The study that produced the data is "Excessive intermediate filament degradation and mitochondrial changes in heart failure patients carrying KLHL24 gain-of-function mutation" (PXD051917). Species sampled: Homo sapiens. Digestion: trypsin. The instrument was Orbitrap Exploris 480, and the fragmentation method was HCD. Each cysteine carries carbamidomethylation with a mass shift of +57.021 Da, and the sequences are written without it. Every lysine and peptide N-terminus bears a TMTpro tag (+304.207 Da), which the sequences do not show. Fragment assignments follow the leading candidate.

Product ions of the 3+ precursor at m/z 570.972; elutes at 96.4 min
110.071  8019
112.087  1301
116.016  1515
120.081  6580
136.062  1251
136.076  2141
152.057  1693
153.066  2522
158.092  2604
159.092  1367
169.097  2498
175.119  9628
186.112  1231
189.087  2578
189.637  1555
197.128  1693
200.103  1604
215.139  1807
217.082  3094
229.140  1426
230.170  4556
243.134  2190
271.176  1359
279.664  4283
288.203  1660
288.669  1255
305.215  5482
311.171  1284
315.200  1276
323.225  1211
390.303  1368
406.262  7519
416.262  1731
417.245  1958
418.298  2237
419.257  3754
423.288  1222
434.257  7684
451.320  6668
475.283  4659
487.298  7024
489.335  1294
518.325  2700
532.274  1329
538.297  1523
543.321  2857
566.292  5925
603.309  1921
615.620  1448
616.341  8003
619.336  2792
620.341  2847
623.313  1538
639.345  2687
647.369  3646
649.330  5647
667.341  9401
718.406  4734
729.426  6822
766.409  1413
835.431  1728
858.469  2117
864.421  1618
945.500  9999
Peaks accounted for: 175.119 [y1] | 288.203 [y2] | 416.262 [y3] | 487.298 [y4] | 616.341 [y5] | 729.426 [y6] | 858.469 [y7] | 945.500 [y8] | 406.262 [b1] | 566.292 [b2] | 667.341 [b3] | 766.409 [b4] | 158.092 [y1-NH3] | 271.176 [y2-NH3] | 649.330 [b3-H2O] | 835.431 [b5-H2O] | 538.297 [a2] | 639.345 [a3] | 189.087 [internal-SE-CO] | 200.103 [internal-AQ] | 215.139 [internal-EL-CO] | 217.082 [internal-SE] | 243.134 [internal-EL] | 112.087 [immonium R-NH3] | 305.215 [intact tag]
Suggested sequence: TCTVSELEAQLR, confident, 99%
Matched intensity: 50%; Protein match: Golgin subfamily A member 4 (GOLGA4, Q13439); Protein's organism: Homo sapiens; Order taken from the database: none
Likely co-fragmented peptide: NVEAMNFADIER (3+), giving 417.245 [y3] | 518.325 [b2] | 532.274 [y4] | 603.309 [y5] | 647.369 [b3] | 718.406 [b4] | 864.421 [y7]